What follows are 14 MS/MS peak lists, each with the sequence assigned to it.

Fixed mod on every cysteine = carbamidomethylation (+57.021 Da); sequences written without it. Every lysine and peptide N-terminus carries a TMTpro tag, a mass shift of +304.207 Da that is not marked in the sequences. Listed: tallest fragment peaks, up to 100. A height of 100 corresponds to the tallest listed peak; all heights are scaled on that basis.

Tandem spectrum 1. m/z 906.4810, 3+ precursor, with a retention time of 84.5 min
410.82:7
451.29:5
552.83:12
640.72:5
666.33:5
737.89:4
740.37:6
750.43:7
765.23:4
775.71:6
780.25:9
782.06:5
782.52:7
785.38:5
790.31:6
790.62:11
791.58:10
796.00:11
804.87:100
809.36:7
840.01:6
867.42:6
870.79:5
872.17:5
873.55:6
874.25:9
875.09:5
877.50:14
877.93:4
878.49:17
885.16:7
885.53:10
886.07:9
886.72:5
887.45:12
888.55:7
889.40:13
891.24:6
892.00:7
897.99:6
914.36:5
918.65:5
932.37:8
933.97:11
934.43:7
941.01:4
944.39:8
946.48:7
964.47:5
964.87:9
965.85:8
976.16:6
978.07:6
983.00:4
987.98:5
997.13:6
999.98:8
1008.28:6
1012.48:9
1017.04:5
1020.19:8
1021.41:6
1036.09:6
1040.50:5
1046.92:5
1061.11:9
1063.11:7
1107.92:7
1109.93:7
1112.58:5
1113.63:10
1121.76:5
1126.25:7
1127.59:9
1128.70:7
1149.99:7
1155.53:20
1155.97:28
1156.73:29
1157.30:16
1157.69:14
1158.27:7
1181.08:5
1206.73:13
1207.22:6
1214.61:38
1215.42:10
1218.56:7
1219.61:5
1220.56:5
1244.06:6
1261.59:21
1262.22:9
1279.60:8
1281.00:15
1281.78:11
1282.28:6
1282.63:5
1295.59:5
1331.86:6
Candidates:
1. TLQLDEDVLCVSYSPNQK: fairly confident, 90%
Elemental formula: C106[13C]14H195N25[15N]4O39S
Theoretical neutral mass: 2716.4239 Da
Matched intensity: 14%
Backbone bonds with an ion: 8 of 17
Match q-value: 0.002
Source protein: WD repeat-containing protein 3 (WDR3, Q9UNX4)
Organism: Homo sapiens
Fragment assignments: 451.29: y_1; 790.62: y_4; 877.50: y_5; 1040.50: y_6; 1127.59: y_7; 750.43: y_10++; 1156.73: y_17++; 1218.56: b_8; 1331.86: b_9; 796.00: b_11++; 964.87: b_14++; 1061.11: b_16-H2O++; 1128.70: y_7 13C; 1219.61: b_8 13C

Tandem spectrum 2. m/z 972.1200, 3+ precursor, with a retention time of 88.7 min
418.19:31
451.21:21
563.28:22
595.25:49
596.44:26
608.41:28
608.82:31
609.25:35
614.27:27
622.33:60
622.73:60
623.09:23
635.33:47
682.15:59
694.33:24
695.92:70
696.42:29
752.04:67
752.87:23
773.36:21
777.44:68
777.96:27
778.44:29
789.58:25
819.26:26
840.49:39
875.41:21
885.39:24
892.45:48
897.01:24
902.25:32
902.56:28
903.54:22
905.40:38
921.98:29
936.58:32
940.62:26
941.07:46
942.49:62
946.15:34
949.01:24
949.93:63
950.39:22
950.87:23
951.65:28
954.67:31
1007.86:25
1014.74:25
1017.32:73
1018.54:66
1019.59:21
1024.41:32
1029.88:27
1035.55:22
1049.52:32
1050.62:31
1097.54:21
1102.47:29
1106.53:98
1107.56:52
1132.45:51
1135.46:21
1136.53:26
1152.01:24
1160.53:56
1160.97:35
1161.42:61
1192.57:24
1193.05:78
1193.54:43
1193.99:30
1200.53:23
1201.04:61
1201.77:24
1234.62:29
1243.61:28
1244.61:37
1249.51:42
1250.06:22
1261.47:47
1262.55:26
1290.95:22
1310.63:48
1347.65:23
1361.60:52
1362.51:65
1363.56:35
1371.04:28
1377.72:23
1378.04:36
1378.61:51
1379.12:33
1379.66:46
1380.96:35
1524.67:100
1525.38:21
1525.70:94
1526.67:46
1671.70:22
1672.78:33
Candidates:
1. LPEEEFGHFYTQDCYVFLCR: confident, 99%
Elemental formula: C127[13C]7H189N29[15N]2O38S2
Theoretical neutral mass: 2913.3427 Da
Matched intensity: 32%
Backbone bonds with an ion: 16 of 19
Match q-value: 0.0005
Source protein: Protein flightless-1 homolog (FLII, Q13045)
Organism: Homo sapiens
Fragment assignments: 595.25: y_4; 694.33: y_5; 1017.32: y_7; 1132.45: y_8; 1361.60: y_10; 1524.67: y_11; 1671.70: y_12; 1200.53: y_18++; 1249.51: y_19++; 418.19: b_1; 773.36: b_4; 902.56: b_5; 1049.52: b_6; 1106.53: b_7; 1243.61: b_8; 622.33: b_8++; 695.92: b_9++; 777.44: b_10++; 949.93: b_13++; 1029.88: b_14++; 1160.53: b_16++; 1290.95: b_18++; 1371.04: b_19++; 940.62: b_13-H2O++; 1102.47: b_15-NH3++ or b_15-H2O++; 1152.01: b_16-NH3++ or b_16-H2O++; 596.44: y_4 13C; 1107.56: b_7 13C

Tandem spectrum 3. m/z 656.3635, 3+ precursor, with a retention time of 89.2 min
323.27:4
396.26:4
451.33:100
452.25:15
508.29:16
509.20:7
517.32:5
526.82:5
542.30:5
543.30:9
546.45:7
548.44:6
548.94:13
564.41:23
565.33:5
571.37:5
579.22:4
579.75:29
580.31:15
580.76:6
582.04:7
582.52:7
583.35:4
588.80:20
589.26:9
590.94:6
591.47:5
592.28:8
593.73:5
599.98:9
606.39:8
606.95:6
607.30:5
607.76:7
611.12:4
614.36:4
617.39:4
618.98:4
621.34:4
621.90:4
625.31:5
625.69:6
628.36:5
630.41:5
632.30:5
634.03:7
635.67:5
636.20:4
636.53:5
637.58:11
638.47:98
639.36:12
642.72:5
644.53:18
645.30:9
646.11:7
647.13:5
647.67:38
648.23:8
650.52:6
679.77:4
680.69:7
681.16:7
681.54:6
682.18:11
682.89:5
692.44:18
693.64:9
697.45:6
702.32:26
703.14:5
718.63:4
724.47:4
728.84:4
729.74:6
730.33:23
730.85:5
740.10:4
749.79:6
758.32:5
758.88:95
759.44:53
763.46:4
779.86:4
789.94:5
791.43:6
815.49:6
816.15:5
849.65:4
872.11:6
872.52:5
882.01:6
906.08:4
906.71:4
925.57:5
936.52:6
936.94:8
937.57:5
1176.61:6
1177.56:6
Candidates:
1. TDMEFTFVQLK: fairly confident, 90%
Elemental formula: C78[13C]14H145N15[15N]4O25S
Theoretical neutral mass: 1966.0731 Da
Matched intensity: 41%
Backbone bonds with an ion: 4 of 10
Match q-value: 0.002
Source protein: Keratin, type II cytoskeletal 80 (KRT80, Q6KB66)
Organism: Homo sapiens
Fragment assignments: 451.33: y_1; 564.41: y_2; 692.44: y_3; 1176.61: b_7; 588.80: b_7++; 638.47: b_8++; 702.32: b_9++; 758.88: b_10++; 579.75: b_7-H2O++; 452.25: y_1 13C; 565.33: y_2 13C; 693.64: y_3 13C

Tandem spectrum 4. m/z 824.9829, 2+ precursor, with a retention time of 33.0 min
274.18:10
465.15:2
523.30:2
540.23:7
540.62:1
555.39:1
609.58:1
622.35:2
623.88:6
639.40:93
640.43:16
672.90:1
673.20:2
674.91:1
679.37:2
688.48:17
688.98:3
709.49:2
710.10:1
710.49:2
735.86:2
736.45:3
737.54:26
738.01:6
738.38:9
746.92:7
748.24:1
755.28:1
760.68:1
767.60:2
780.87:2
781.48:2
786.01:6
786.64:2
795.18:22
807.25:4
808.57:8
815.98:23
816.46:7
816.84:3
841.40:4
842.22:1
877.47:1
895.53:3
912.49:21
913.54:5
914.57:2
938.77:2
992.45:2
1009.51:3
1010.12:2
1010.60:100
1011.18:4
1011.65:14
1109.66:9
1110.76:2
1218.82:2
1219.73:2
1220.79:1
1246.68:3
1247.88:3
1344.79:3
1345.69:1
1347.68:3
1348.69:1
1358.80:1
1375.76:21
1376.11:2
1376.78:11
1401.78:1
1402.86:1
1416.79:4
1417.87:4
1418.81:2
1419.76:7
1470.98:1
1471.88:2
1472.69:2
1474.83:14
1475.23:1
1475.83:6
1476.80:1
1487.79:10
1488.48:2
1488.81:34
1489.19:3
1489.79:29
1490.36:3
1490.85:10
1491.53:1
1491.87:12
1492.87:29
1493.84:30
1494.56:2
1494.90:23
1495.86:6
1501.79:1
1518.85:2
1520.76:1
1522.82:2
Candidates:
1. KASDVHEVR: confident, 99%
Elemental formula: C59[13C]14H123N17[15N]4O21
Theoretical neutral mass: 1647.9553 Da
Matched intensity: 51%
Backbone bonds with an ion: 8 of 8
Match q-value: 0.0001
Source protein: Pyruvate kinase PKM (PKM, P14618)
Organism: Homo sapiens
Fragment assignments: 274.18: y_2; 540.23: y_4; 639.40: y_5; 841.40: y_7; 912.49: y_8; 737.54: b_1; 808.57: b_2; 895.53: b_3; 1010.60: b_4; 1109.66: b_5; 1246.68: b_6; 623.88: b_6++; 1375.76: b_7; 688.48: b_7++; 1474.83: b_8; 622.35: y_5-NH3; 736.45: y_6-H2O; 709.49: a_1; 815.98: p-H2O++; 640.43: y_5 13C; 842.22: y_7 13C; 913.54: y_8 13C; 1110.76: b_5 13C; 1247.88: b_6 13C

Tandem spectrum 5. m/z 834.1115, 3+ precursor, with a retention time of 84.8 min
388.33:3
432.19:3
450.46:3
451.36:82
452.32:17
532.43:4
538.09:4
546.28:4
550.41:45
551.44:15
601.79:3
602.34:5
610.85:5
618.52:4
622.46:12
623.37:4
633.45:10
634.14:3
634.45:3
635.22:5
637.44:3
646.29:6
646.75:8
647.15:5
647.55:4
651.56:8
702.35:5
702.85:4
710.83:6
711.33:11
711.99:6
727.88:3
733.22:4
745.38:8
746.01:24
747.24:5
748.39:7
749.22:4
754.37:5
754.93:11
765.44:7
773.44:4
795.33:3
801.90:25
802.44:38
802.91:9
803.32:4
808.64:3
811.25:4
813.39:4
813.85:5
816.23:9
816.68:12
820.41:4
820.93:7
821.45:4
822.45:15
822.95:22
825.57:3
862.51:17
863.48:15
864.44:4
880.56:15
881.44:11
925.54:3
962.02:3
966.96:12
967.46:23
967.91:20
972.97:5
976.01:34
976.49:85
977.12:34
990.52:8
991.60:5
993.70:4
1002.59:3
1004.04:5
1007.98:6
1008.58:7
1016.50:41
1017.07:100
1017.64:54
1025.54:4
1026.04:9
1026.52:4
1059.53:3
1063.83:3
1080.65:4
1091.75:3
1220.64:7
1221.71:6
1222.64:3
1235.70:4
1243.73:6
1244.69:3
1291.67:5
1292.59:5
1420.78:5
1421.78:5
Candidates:
1. ELDSLQTEAESLDNTVK: confident, 99%
Elemental formula: C94[13C]14H180N22[15N]4O40
Theoretical neutral mass: 2499.3201 Da
Matched intensity: 35%
Backbone bonds with an ion: 12 of 16
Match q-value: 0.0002
Source protein: Laminin subunit beta-1 (LAMB1, P07942)
Organism: Homo sapiens
Fragment assignments: 451.36: y_1; 550.41: y_2; 651.56: y_3; 765.44: y_4; 880.56: y_5; 993.70: y_6; 1080.65: y_7; 862.51: b_5; 990.52: b_6; 1091.75: b_7; 1220.64: b_8; 1291.67: b_9; 646.75: b_9++; 1420.78: b_10; 711.33: b_10++; 976.01: b_15++; 633.45: y_3-H2O; 801.90: b_12-H2O++; 966.96: b_15-H2O++; 1016.50: b_16-H2O++; 452.32: y_1 13C; 551.44: y_2 13C; 991.60: b_6 13C; 1221.71: b_8 13C; 1292.59: b_9 13C; 1421.78: b_10 13C

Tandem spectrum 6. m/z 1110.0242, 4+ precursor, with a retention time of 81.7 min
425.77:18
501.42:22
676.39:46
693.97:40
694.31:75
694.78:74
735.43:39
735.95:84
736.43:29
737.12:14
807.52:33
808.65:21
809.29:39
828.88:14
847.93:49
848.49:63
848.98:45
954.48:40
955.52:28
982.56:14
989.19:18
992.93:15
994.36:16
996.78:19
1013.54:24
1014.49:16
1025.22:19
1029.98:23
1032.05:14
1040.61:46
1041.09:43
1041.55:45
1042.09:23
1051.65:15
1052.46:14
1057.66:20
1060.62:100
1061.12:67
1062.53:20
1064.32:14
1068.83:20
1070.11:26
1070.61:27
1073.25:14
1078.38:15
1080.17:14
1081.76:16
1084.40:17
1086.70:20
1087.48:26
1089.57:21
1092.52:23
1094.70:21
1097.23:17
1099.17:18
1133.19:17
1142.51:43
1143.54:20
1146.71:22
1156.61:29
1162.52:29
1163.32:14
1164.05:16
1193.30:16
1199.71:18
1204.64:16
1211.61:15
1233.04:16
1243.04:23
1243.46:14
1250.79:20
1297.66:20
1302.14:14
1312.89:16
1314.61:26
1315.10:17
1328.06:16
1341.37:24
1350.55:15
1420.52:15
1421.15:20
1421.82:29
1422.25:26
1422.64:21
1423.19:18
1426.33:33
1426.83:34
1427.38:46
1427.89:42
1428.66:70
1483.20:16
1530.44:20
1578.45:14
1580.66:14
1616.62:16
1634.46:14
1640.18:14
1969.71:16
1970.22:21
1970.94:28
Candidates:
1. LSGNMFSTGSGNTYAYGVMDSGYRPNLSPEEAYDLGRR: fairly confident, 90%
Elemental formula: C185[13C]7H291N51[15N]2O64S2
Theoretical neutral mass: 4436.0762 Da
Matched intensity: 16%
Backbone bonds with an ion: 10 of 37
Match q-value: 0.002
Source protein: Proteasome subunit beta type-8 (PSMB8, P28062)
Organism: Homo sapiens
Fragment assignments: 501.42: y_4; 425.77: y_7++; 1040.61: y_18++; 809.29: y_21+++; 1133.19: y_31+++; 676.39: b_4; 807.52: b_5; 954.48: b_6; 1142.51: b_8; 1199.71: b_9; 1013.54: a_7; 808.65: b_5 13C; 955.52: b_6 13C; 1143.54: b_8 13C

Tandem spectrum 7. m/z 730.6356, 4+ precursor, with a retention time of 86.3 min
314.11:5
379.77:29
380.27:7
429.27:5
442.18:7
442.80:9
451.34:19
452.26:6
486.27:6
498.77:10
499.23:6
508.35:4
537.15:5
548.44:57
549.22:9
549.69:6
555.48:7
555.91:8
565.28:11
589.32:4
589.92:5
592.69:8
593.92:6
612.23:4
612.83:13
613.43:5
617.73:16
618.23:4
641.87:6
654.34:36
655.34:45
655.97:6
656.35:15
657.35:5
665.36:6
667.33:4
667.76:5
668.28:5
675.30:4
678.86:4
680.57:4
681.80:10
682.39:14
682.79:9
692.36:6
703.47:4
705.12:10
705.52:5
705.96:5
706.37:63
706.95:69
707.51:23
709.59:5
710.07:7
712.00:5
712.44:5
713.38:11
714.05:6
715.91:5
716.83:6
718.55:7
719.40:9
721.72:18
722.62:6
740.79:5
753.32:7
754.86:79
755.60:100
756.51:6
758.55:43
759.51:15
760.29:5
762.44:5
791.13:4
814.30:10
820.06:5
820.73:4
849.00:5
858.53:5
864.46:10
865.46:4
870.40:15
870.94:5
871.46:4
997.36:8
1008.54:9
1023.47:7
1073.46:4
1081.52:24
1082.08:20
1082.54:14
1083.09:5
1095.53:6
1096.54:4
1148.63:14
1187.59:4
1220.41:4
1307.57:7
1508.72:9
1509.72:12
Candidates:
1. ECICEVEGQVPCPSLVPLPK: confident, 99%
Elemental formula: C115[13C]14H213N27[15N]4O38S3
Theoretical neutral mass: 2918.5201 Da
Matched intensity: 31%
Backbone bonds with an ion: 8 of 19
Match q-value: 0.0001
Source protein: Small ribosomal subunit protein mS25 (MRPS25, P82663)
Organism: Homo sapiens
Fragment assignments: 451.34: y_1; 548.44: y_2; 758.55: y_4; 379.77: y_4++; 706.37: y_10++; 820.06: y_12++; 498.77: b_5++; 1095.53: b_6; 612.83: b_7++; 1508.72: b_10; 754.86: b_10++; 1081.52: b_16++; 452.26: y_1 13C; 759.51: y_4 13C; 1096.54: b_6 13C

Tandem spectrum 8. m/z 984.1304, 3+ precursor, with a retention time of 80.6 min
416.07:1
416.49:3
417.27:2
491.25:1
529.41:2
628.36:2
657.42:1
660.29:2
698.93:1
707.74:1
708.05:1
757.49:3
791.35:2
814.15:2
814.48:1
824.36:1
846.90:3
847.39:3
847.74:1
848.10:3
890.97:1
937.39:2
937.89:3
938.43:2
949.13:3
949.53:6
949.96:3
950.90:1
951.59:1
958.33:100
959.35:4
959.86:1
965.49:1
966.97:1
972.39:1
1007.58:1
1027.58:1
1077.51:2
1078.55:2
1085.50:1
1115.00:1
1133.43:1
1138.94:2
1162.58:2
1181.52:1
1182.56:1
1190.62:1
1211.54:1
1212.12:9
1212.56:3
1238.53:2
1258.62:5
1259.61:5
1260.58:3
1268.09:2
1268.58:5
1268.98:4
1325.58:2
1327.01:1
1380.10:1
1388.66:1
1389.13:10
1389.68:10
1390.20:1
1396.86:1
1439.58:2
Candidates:
1. WTCTSSGSSPQYNICEQMIQIR: fairly confident, 90%
Elemental formula: C118[13C]7H197N33[15N]2O41S3
Theoretical neutral mass: 2949.3744 Da
Matched intensity: 13%
Backbone bonds with an ion: 4 of 21
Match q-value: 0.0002
Source protein: Cytoplasmic FMR1-interacting protein 1 (CYFIP1, Q7L576)
Organism: Homo sapiens
Fragment assignments: 416.49: y_3; 1077.51: y_8; 846.90: y_13++; 1258.62: b_9; 937.39: b_14++; 1389.13: b_21++; 1078.55: y_8 13C; 1259.61: b_9 13C

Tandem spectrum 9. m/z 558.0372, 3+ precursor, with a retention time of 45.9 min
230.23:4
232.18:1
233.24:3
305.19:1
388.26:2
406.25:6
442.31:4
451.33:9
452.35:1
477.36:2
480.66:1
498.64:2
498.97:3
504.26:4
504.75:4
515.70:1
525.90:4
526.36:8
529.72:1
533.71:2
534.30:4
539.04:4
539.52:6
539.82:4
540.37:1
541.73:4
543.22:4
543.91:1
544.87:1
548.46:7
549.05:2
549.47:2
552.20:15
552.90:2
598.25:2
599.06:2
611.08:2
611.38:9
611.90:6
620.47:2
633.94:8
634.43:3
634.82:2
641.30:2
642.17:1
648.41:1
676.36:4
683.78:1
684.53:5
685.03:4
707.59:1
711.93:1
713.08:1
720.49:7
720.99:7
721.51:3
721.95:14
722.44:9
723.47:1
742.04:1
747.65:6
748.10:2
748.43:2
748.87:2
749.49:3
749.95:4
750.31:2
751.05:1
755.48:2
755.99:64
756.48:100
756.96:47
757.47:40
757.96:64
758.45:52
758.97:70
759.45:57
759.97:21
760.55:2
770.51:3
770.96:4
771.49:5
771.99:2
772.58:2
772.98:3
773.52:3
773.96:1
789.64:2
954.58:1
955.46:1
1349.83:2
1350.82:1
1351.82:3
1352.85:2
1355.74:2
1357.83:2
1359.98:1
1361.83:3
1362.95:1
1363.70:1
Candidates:
1. TAAQLKK: fairly confident, 90%
Elemental formula: C57[13C]21H137N13[15N]6O19
Theoretical neutral mass: 1671.0865 Da
Matched intensity: 8%
Backbone bonds with an ion: 5 of 6
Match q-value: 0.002
Source protein: Valine--tRNA ligase (VARS1, P26640)
Organism: Homo sapiens
Fragment assignments: 451.33: y_1; 498.97: y_3++; 633.94: y_6++; 406.25: b_1; 477.36: b_2; 548.46: b_3; 676.36: b_4; 611.38: b_6++; 771.49: b_5-H2O; 552.20: p-H2O+++; 452.35: y_1 13C

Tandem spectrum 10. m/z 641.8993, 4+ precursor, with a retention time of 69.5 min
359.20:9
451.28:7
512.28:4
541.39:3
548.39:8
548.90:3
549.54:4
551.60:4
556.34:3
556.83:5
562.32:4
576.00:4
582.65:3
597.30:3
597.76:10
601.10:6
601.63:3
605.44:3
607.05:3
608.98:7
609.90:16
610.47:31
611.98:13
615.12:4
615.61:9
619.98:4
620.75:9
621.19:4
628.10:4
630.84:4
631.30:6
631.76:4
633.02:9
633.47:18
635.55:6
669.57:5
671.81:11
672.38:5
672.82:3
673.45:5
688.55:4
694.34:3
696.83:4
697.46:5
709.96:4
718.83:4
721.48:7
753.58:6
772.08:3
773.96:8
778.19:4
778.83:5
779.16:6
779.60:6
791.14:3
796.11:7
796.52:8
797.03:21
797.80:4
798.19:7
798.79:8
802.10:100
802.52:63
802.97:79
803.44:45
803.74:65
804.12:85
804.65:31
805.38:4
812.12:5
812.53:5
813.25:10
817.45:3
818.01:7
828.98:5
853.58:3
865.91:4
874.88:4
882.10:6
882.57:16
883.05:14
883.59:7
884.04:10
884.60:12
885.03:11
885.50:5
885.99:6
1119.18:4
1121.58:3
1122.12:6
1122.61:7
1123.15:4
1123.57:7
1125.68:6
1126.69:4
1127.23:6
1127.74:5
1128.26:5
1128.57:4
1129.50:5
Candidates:
1. GKNNTVGLIQLNRPK: fairly confident, 90%
Elemental formula: C95[13C]21H201N27[15N]6O30
Theoretical neutral mass: 2563.5744 Da
Matched intensity: 4%
Backbone bonds with an ion: 3 of 14
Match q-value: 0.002
Source protein: Enoyl-CoA hydratase, mitochondrial (ECHS1, P30084)
Organism: Homo sapiens
Fragment assignments: 451.28: y_1; 548.39: y_2; 671.81: y_9++; 611.98: b_6++

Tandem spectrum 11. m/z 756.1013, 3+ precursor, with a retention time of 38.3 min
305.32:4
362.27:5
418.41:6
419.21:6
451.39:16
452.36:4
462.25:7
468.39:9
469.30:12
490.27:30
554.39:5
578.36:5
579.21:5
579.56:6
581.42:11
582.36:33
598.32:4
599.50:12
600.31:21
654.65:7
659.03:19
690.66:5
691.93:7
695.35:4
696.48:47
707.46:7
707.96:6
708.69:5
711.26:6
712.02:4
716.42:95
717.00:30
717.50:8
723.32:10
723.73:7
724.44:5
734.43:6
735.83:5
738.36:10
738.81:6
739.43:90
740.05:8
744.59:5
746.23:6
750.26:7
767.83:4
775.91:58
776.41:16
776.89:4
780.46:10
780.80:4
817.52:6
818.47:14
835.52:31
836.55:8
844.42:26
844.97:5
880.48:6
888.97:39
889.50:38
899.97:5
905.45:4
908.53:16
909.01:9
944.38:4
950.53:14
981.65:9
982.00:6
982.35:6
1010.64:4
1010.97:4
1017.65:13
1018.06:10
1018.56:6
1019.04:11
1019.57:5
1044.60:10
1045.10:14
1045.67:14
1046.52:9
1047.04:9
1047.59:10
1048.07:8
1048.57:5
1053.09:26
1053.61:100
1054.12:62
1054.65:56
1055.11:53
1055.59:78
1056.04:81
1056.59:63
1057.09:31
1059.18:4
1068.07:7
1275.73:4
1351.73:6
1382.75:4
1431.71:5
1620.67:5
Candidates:
1. GQPEPAKDQQQK: confident, 99%
Elemental formula: C80[13C]21H167N21[15N]6O30
Theoretical neutral mass: 2265.2899 Da
Matched intensity: 26%
Backbone bonds with an ion: 9 of 11
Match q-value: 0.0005
Source protein: RNA-binding protein 28 (RBM28, Q9NW13)
Organism: Homo sapiens
Fragment assignments: 451.39: y_1; 579.56: y_2; 707.46: y_3; 835.52: y_4; 418.41: y_4++; 950.53: y_5; 1382.75: y_6; 691.93: y_6++; 775.91: y_8++; 888.97: y_10++; 362.27: b_1; 490.27: b_2; 659.03: b_7++; 1431.71: b_8; 780.46: b_9++; 844.42: b_10++; 908.53: b_11++; 817.52: y_4-H2O; 818.47: y_4-NH3; 462.25: a_2; 716.42: b_4 or b_8++; 452.36: y_1 13C; 836.55: y_4 13C

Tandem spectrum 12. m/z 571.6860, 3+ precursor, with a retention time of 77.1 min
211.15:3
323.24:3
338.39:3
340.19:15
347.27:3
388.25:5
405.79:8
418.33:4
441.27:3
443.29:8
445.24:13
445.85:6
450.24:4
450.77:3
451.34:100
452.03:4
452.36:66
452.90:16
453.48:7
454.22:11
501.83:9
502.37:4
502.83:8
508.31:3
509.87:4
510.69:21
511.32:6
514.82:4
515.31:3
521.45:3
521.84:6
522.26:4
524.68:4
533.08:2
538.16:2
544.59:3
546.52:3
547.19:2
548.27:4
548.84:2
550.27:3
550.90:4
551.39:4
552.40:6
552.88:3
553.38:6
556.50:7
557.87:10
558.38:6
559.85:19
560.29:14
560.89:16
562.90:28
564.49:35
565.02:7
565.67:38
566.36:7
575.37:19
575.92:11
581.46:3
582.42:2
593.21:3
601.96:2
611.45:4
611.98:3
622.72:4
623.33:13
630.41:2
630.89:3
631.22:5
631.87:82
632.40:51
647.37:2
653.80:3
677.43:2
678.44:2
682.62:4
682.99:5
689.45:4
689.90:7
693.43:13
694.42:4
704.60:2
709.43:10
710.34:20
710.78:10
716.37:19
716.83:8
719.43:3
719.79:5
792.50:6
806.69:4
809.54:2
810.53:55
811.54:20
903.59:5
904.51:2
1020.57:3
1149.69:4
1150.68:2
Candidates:
1. LYQTPLELK: confident, 99%
Elemental formula: C68[13C]14H135N13[15N]4O21
Theoretical neutral mass: 1712.0370 Da
Matched intensity: 46%
Backbone bonds with an ion: 8 of 8
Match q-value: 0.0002
Source protein: Nuclear pore complex protein Nup98-Nup96 (NUP98, P52948)
Organism: Homo sapiens
Fragment assignments: 451.34: y_1; 564.49: y_2; 693.43: y_3; 903.59: y_5; 418.33: b_1; 581.46: b_2; 709.43: b_3; 810.53: b_4; 454.22: b_5++; 1020.57: b_6; 510.69: b_6++; 1149.69: b_7; 575.37: b_7++; 631.87: b_8++; 443.29: y_5-H2O++; 557.87: y_7-H2O++; 792.50: b_4-H2O; 445.24: b_5-H2O++; 501.83: b_6-H2O++; 565.67: p-H2O+++; 694.42: y_3 13C; 811.54: b_4 13C; 904.51: y_5 13C; 1150.68: b_7 13C

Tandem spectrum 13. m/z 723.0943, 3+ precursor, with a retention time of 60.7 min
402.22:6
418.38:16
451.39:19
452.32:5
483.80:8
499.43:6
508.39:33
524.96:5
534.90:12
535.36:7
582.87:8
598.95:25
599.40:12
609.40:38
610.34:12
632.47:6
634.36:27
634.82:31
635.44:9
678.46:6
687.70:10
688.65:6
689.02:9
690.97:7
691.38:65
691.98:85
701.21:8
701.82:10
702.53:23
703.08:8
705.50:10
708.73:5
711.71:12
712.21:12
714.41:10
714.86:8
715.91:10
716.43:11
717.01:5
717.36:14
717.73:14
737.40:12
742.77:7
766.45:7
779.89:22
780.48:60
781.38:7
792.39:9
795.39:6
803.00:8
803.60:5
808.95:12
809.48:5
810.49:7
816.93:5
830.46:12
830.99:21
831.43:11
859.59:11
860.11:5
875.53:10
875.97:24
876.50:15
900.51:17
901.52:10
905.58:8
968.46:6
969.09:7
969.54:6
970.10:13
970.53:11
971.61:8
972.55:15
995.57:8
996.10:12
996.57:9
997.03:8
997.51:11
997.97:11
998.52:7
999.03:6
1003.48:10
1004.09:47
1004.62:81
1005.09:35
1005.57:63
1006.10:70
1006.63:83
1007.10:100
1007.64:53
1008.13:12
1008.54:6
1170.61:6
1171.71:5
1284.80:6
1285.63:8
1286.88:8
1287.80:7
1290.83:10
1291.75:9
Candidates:
1. IM[Oxidation]KAQAYQTGK: fairly confident, 90%
Elemental formula: C78[13C]21H166N18[15N]6O26S
Theoretical neutral mass: 2166.2652 Da
Matched intensity: 17%
Backbone bonds with an ion: 9 of 10
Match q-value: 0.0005
Fragment assignments: 451.39: y_1; 508.39: y_2; 609.40: y_3; 737.40: y_4; 900.51: y_5; 1170.61: y_8; 875.53: y_10++; 418.38: b_1; 499.43: b_3++; 534.90: b_4++; 598.95: b_5++; 634.82: b_6++; 715.91: b_7++; 830.46: b_9++; 717.36: p-H2O+++; 452.32: y_1 13C; 610.34: y_3 13C; 901.52: y_5 13C; 1171.71: y_8 13C

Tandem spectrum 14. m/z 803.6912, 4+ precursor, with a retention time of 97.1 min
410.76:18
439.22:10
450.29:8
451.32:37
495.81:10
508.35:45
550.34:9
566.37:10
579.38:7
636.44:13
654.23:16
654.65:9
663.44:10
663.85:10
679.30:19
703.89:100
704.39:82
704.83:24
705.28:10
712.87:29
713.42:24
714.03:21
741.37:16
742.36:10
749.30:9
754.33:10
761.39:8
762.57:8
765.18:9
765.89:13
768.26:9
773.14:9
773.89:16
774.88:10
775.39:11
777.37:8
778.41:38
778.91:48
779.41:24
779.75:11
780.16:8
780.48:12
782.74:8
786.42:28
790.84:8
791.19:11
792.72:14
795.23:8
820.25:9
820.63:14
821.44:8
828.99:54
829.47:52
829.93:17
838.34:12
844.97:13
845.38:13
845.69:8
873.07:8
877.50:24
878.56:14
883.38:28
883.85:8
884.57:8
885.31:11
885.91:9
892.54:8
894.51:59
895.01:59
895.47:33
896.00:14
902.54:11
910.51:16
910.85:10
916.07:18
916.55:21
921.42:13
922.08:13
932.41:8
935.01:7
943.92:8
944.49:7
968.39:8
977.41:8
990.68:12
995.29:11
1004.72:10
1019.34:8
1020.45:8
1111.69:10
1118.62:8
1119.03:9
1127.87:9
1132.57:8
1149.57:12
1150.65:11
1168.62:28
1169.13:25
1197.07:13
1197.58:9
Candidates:
1. ETLQDVSFTVMPGQTLALVGPSGAGK: fairly confident, 90%
Elemental formula: C130[13C]14H237N31[15N]4O44S
Theoretical neutral mass: 3210.7455 Da
Matched intensity: 21%
Backbone bonds with an ion: 11 of 25
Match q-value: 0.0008
Source protein: ATP-binding cassette sub-family B member 6 (ABCB6, Q9NP58)
Organism: Homo sapiens
Fragment assignments: 451.32: y_1; 508.35: y_2; 579.38: y_3; 636.44: y_4; 820.63: y_6; 877.50: y_7; 828.99: y_15++; 894.51: y_16++; 943.92: y_17++; 1111.69: y_20++; 990.68: b_6; 778.41: b_11++; 1118.62: b_18++; 935.01: y_17-H2O++; 821.44: y_6 13C; 878.56: y_7 13C

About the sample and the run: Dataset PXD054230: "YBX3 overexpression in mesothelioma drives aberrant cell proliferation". Sample organism: Homo sapiens. Experimental condition: material: cultured cells; mixed conditions: mesothelioma patient-derived cell lines 7T, 8T, 13T and healthy primary control cells. The digest was prepared with trypsin. Instrument: Orbitrap Fusion Lumos (fragmentation by CID). Low-resolution MS/MS; allow 0.5 m/z on fragment masses.